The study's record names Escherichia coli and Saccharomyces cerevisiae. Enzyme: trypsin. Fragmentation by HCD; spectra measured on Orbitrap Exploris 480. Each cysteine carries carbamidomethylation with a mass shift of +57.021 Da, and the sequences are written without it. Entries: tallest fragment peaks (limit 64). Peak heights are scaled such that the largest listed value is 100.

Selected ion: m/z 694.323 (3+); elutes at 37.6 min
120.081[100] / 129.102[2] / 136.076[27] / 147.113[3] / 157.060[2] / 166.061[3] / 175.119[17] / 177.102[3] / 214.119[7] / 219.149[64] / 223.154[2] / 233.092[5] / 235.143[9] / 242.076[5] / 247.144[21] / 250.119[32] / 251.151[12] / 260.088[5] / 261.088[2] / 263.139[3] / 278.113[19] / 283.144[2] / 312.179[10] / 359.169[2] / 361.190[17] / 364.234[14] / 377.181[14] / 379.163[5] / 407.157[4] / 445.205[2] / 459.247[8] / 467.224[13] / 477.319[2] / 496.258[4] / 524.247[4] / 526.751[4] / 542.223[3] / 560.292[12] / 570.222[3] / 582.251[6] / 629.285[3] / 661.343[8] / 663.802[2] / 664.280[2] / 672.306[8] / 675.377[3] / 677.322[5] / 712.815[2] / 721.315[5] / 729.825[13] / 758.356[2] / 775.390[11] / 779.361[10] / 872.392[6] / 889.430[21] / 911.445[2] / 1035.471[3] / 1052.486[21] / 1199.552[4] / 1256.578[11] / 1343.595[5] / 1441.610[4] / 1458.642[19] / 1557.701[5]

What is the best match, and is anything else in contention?
1) FVDYVNSGFYNNTTFHR - 99%

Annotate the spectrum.
120.081 -> F immonium, 136.076 -> Y immonium, 175.119 -> y1, 214.119 -> internal VN, 219.149 -> a2, 235.143 -> internal YV-CO, 247.144 -> b2, 250.119 -> internal YN-CO, 263.139 -> internal YV, 278.113 -> internal YN, 312.179 -> y2, 377.181 -> internal YVN, 459.247 -> y3, 526.751 -> y8²⁺, 560.292 -> y4, 661.343 -> y5, 663.802 -> y11-NH3²⁺, 672.306 -> y11²⁺, 721.315 -> b6-NH3, 758.356 -> y6-NH3, 775.390 -> y6, 872.392 -> y7-NH3, 889.430 -> y7, 1035.471 -> y8-NH3, 1052.486 -> y8, 1199.552 -> y9, 1256.578 -> y10, 1343.595 -> y11

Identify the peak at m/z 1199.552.
The peak at m/z 1199.552 belongs to y9, i.e. the last 9 residues (FYNNTTFHR), charge 1+.

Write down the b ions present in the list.
b2.

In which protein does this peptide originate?
Peptidyl-prolyl cis-trans isomerase A (ppiA, P0AFL5, Escherichia coli), residues 56 to 72.